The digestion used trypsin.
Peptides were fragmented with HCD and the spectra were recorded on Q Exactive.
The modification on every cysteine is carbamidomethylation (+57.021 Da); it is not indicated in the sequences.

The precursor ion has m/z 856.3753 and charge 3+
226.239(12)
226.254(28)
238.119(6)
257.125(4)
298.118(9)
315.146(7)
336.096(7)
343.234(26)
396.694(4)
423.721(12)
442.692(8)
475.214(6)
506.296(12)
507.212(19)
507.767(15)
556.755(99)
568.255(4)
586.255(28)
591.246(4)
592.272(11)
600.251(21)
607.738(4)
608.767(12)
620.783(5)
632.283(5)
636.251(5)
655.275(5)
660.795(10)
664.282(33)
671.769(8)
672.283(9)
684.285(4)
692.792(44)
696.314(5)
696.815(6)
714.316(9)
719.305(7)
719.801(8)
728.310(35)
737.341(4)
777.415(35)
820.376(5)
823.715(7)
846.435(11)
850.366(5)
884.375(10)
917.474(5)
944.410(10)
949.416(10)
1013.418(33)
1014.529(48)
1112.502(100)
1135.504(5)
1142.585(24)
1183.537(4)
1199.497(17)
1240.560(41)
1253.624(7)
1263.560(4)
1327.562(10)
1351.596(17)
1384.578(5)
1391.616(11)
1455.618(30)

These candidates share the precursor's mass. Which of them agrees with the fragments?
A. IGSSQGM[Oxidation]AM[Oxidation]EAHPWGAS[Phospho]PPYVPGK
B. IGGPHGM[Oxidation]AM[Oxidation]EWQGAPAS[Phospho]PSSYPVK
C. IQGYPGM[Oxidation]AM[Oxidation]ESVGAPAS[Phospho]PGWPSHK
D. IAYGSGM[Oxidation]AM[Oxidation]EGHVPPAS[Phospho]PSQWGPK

B fits best.

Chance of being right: 99%
Ions assigned:
- internal QGA, 257.13
- internal WQ, 315.15
- internal PAS[Phospho], 336.10
- y3, 343.23
- y8-H3PO4^2, 423.72
- b9^2, 442.69
- y4, 506.30
- b10^2, 507.21
- y10-H3PO4^2, 507.77
- y10^2, 556.76
- b11-H2O^2, 591.25
- y11^2, 592.27
- b11^2, 600.25
- y12^2, 620.78
- b12-H2O^2, 655.28
- b12^2, 664.28
- b13-NH3^2, 684.29
- b13^2, 692.79
- b14-H2O^2, 719.31
- b14-NH3^2, 719.80
- b14^2, 728.31
- b8, 737.34
- y7, 777.42
- b9-CH4SO, 820.38
- p-H3PO4^3, 823.72
- y8-H3PO4, 846.44
- p-H2O^3, 850.37
- b9, 884.38
- y9-H3PO4, 917.47
- y8, 944.41
- b10-CH4SO, 949.42
- b10, 1013.42
- y10-H3PO4, 1014.53
- y10, 1112.50
- b11-CH4SO, 1135.50
- y12-H3PO4, 1142.59
- y11, 1183.54
- b11, 1199.50
- y12, 1240.56
- b12-CH4SO, 1263.56
- b12, 1327.56
- y13-NH3, 1351.60
- b13, 1384.58
- b14-CH4SO, 1391.62
- b14, 1455.62